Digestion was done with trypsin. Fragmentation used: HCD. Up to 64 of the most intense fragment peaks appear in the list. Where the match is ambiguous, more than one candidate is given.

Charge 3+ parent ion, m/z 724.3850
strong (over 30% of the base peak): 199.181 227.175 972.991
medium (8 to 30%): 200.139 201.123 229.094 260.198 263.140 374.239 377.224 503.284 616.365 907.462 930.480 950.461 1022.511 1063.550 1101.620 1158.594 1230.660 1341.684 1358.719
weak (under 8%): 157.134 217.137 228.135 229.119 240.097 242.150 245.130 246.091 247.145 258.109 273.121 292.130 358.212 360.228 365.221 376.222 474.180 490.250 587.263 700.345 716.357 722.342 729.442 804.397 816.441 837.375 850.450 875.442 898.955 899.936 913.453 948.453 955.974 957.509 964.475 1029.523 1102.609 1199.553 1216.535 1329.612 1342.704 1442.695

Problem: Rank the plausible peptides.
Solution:
#1 IIMNNNIQEKDEIIENLK: high

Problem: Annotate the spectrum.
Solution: 199.181 -> a2, 972.991 -> y16^2+, 227.175 -> b2, 260.198 -> y2, 503.284 -> y4, 374.239 -> y3, 907.462 -> y15^2+, 1358.719 -> y11, 200.139 -> NI-CO internal, 616.365 -> y5, 229.094 -> NN internal, 1101.620 -> y9, 1230.660 -> y10, 1341.684 -> y11-NH3, 964.475 -> y16-NH3^2+, 474.180 -> MNNN internal, 898.955 -> y15-NH3^2+, 850.450 -> y14^2+, 217.137 -> IM-CO internal, 1029.523 -> y17^2+, 246.091 -> MN internal, 242.150 -> IQ internal, 1442.695 -> b12, 228.135 -> NI internal, 258.109 -> QE internal, 240.097 -> QE-H2O internal, 245.130 -> IM internal, 700.345 -> b6, 729.442 -> y6, 358.212 -> b3

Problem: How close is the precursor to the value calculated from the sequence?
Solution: The mass error is +1.3 ppm, as the calculated m/z is 724.3841.

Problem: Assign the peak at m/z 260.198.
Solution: m/z 260.198 is labelled y2, which refers to the last 2 residues (LK), charge 1+.

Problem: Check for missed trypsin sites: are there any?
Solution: 1 left uncut: after K10.